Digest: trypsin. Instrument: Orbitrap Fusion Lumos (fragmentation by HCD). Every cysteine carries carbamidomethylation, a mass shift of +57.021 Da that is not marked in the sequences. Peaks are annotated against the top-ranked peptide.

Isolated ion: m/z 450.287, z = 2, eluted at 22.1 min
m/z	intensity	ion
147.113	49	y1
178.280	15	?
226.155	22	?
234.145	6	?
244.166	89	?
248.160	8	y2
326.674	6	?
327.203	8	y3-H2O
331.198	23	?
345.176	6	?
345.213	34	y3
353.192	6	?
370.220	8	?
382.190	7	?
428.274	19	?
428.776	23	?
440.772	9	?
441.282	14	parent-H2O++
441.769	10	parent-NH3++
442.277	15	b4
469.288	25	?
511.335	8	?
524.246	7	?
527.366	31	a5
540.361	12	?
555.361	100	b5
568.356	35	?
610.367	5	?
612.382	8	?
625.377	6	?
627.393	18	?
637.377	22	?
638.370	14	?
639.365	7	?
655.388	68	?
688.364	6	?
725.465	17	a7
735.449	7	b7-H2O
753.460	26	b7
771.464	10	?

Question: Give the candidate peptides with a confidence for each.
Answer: RLATLPTK
P(correct): 90%

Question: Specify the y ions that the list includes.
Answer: y1, y2 and y3.

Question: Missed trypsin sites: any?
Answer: 1 in total, after R1.